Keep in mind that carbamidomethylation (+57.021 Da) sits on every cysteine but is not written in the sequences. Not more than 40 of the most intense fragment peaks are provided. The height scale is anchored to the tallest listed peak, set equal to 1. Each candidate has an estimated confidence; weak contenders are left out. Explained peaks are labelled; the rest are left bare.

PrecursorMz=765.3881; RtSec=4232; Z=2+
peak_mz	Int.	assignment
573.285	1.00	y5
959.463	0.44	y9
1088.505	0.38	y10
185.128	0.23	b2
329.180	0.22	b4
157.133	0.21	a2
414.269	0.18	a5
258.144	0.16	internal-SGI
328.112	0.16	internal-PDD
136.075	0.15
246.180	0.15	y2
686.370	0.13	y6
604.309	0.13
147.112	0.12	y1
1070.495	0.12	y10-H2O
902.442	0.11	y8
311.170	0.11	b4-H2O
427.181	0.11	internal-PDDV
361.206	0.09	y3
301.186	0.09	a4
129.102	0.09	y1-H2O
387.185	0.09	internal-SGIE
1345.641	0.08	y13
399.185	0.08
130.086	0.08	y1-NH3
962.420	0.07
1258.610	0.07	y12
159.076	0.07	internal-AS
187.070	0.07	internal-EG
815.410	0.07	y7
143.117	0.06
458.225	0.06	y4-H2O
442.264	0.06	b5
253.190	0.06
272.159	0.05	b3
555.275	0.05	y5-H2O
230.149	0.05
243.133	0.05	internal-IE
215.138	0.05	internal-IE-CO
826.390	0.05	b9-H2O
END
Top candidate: LASGIEGSEIPDDVK
Estimated probability: 99%
Modified residues: none | Share of listed intensity explained: 89% | Bond coverage: 12 of 14 | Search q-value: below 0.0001 | From protein: Serine/threonine-protein kinase OSR1 (LOC115570174, A0A671XS61) | Location: 568-582 | Species: Sparus aurata

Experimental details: The sample was taken from Sparus aurata. Sample conditions: material: skin mucus; treatment: hypoxia. The peptides come from proteins digested with trypsin. Instrument = Q Exactive.